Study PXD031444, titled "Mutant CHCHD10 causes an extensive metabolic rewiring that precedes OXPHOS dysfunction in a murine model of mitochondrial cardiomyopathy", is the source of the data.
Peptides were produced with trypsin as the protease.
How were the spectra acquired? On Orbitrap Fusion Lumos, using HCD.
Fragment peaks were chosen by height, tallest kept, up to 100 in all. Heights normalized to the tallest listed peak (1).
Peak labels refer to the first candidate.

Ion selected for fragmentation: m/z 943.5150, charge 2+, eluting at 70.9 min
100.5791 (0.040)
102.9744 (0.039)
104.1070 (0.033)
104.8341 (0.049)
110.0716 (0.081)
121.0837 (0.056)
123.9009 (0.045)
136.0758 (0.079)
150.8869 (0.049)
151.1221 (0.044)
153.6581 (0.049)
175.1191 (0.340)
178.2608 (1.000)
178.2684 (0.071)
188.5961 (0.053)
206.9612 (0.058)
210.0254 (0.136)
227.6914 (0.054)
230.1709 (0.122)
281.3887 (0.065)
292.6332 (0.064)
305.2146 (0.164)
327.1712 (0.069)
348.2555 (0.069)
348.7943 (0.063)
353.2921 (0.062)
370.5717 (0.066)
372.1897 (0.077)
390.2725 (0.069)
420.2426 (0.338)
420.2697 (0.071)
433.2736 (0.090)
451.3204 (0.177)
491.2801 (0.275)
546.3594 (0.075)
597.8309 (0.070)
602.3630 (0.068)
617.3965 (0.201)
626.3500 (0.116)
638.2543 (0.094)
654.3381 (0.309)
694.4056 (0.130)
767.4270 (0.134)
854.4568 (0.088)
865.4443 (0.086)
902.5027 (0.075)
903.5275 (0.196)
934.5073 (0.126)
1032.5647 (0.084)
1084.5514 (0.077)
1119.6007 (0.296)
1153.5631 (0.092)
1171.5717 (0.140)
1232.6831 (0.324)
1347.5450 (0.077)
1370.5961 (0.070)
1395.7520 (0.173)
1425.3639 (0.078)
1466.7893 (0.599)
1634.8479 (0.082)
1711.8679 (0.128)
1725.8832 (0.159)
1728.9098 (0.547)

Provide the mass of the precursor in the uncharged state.
1885.015 Da, found by subtracting 1.00728 from the m/z and multiplying the difference by 2.

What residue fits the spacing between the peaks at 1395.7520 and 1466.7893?
Observed 71.0373, residue mass 71.0371, matched to alanine (A).

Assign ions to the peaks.
175.1191 is y1+ +R, 602.3630 is y6+, 903.5275 is y9+ +TSI, 1032.5647 is y10+ +E, 1119.6007 is y11+ +S, 1232.6831 is y12+ +I, 1395.7520 is y13+ +Y, 1466.7893 is y14+ +A, 420.2426 is b1+ +[+304.2071]-D, 491.2801 is b2+ +A, 654.3381 is b3+ +Y, 767.4270 is b4+ +I, 854.4568 is b5+ +S, 1084.5514 is b7+ +ET, 1171.5717 is b8+ +S, 1153.5631 is b8-H2O+, 626.3500 is a3+, 934.5073 is precursor-H2O++, 136.0758 is imm. Y, 305.2146 is whole tag

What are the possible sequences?
[+304.2071]-DAYISETSIAGSVLR
Reliability: secure, 99%

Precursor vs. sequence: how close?
The m/z calculates to 943.5132, so the error is +2.0 ppm.

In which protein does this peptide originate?
Coagulation factor XIII B chain (F13b, Q07968), residues 620 to 634.

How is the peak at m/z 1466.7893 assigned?
The peak at m/z 1466.7893 is y14+: the last 14 residues (AYISETSIAGSVLR), charge 1+.

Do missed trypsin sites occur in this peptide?
Missed cleavages: none.